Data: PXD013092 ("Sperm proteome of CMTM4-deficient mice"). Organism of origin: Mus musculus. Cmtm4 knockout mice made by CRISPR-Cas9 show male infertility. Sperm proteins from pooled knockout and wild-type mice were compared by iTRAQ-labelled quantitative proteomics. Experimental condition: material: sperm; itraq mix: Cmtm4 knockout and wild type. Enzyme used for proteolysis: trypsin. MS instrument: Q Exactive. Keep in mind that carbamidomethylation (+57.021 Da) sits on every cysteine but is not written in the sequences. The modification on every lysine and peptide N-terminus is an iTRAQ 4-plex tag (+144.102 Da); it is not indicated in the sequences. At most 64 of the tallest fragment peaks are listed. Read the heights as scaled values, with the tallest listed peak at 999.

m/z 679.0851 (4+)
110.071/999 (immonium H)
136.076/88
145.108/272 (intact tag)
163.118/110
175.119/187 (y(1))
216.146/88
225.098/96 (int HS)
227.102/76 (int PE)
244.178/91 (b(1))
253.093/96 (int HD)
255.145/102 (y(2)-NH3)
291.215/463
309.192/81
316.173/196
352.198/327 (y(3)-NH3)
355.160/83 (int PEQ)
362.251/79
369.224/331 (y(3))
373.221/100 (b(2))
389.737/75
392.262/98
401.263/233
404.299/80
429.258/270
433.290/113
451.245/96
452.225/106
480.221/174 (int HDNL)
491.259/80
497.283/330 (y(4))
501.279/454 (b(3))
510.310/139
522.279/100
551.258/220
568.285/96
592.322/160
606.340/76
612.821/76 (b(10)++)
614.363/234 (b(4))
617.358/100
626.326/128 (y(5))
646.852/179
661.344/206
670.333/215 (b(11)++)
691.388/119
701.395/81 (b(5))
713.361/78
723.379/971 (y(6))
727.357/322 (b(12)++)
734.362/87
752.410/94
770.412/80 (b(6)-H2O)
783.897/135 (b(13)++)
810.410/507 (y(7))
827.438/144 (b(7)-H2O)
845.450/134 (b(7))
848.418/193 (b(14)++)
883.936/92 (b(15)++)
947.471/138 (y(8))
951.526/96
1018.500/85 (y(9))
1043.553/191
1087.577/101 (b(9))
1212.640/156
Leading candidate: VEQLSSGLEHDNLEAHSPEQPPR (confident, 99%)
Modifications: only the fixed ones
Protein: Pyridoxal-dependent decarboxylase domain-containing protein 1 (Pdxdc1, Q99K01)
Location: 732-754
Organism: Mus musculus
Order not shown by the fragments: S6-G7, L8-E9